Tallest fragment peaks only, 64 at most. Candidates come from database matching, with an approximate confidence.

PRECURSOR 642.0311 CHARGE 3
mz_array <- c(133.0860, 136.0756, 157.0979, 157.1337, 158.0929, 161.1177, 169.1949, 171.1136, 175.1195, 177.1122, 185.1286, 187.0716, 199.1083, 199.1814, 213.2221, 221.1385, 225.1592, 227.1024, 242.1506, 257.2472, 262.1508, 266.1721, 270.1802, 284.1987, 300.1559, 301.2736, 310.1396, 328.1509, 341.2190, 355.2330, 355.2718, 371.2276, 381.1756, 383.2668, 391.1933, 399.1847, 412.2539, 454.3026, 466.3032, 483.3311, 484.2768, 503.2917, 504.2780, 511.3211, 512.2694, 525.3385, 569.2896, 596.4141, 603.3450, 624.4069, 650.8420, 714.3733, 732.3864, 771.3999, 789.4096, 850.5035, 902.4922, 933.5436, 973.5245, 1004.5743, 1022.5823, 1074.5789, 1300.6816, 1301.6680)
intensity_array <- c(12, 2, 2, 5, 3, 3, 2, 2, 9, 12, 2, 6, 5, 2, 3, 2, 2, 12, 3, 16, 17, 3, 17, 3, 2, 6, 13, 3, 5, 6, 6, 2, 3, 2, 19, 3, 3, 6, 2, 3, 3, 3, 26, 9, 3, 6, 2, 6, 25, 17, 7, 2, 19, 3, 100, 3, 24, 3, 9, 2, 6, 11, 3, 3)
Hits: {"VGLLAGLPETAIGEVLESR": "near certain, 99%"}
Modified residues: none; Formula: C85H146N22O28; Monoisotopic mass: 1923.0677 Da; Error: +2.0 ppm; Matched intensity: 82%; Backbone bonds with an ion: 16 of 18; Protein: Phosphoserine phosphatase (Pden_0812, A1B080); Position in protein: 128-146; Residues the ladder does not order: V1-G2, P8-E9
Explained peaks: 157.0979: b2; 157.1337: int(LA-CO); 158.0929: y1-NH3; 171.1136: int(GL); 175.1195: y1; 185.1286: int(LA); 187.0716: int(GE); 199.1083: int(PE-CO); 227.1024: int(PE); 242.1506: int(LAG); 262.1508: y2; 270.1802: b3; 284.1987: int(GLL); 300.1559: int(IGE); 310.1396: int(PET-H2O); 328.1509: int(PET); 355.2330: int(GLLA); 355.2718: a4; 383.2668: b4; 391.1933: y3; 399.1847: int(PETA); 454.3026: b5; 483.3311: a6; 504.2780: y4; 511.3211: b6; 512.2694: int(PETAI); 569.2896: int(PETAIG); 596.4141: a7; 603.3450: y5; 624.4069: b7; 650.8420: y12^2; 714.3733: y6-H2O; 732.3864: y6; 771.3999: y15^2; 789.4096: y7; 850.5035: b9; 902.4922: y8; 933.5436: b10-H2O; 973.5245: y9; 1004.5743: b11-H2O; 1022.5823: b11; 1074.5789: y10; 1300.6816: y12

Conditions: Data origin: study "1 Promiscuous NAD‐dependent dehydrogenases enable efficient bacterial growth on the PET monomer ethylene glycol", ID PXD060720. Sample origin: Paracoccus denitrificans SD1. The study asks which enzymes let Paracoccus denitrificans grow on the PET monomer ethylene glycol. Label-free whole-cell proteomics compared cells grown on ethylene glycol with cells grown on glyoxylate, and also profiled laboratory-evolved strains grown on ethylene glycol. Experimental condition: material: cells. Protease used: trypsin. Run on Orbitrap Exploris 480, fragmented with HCD.